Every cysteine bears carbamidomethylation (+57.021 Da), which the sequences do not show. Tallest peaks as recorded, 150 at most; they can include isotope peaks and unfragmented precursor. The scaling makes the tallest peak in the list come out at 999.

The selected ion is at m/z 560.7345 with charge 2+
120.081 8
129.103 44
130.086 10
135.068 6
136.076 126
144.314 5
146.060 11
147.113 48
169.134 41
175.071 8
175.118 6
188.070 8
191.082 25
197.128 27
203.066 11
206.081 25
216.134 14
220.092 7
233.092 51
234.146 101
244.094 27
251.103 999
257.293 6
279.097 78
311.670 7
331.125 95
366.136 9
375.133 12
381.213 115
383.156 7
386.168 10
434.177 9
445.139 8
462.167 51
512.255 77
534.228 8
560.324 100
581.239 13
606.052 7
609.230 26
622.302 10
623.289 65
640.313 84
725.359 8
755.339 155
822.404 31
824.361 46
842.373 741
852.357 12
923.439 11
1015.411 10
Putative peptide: DYSDQMFSK
How sure: secure, 99%
PTMs: none
Formula: C48H69N11O18S
Calculated mass: 1119.4543 Da
Error: +0.2 ppm
Matched intensity: 86%
Bond coverage: 7 of 8
Residues whose order the peaks leave open: D1-Y2
Identified fragments: 120.081 [imm. F] | 129.103 [y1-H2O] | 130.086 [y1-NH3] | 136.076 [imm. Y] | 147.113 [y1] | 175.071 [int(SD-CO)] | 203.066 [int(SD)] | 216.134 [y2-H2O] | 234.146 [y2] | 244.094 [int(DQ)] | 251.103 [a2] | 279.097 [b2] | 331.125 [int(SDQ)] | 375.133 [int(DQM)] | 381.213 [y3] | 462.167 [int(SDQM)] | 512.255 [y4] | 622.302 [y5-H2O] | 623.289 [y5-NH3] | 640.313 [y5] | 755.339 [y6] | 824.361 [y7-H2O] | 842.373 [y7]

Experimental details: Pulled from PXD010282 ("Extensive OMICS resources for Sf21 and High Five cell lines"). Species in the dataset: Spodoptera frugiperda and Trichoplusia ni. Sample conditions: strain: High Five; material: cells; extract: tryptic peptides, high pH reversed-phase prefractionated; method: MaxQuant Andromeda peak list, HCD FTMS. The proteins had been digested by trypsin. The software merged each recognised isotope cluster into one peak at charge 1.